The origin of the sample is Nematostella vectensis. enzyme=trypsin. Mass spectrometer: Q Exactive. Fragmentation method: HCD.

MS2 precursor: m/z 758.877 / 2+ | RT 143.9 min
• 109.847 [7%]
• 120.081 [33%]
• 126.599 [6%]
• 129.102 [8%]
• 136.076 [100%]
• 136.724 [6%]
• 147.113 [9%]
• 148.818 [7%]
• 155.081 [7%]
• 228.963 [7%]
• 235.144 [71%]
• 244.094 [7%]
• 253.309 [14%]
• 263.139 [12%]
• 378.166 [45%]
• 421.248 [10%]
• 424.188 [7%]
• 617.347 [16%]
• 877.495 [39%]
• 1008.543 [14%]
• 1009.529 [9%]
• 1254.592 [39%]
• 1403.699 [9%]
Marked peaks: 147.113 y1 +K, 617.347 y5, 877.495 y7 +FL, 1008.543 y8 +M, 1254.592 y10 +DM, 263.139 b2 +VY, 378.166 b3 +D, 129.102 y1-H2O, 235.144 a2, 120.081 imm F, 136.076 imm Y
Peptide: VYDMMFLDELLK
Conf.: 99%
Alternative assignments: none in contention
Chemical formula: C70H109N13O20S2
Theoretical neutral mass: 1515.7353 Da
Matched intensity: 80%
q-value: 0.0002
Species: Nematostella vectensis
Precursor neutral mass: 1515.739 Da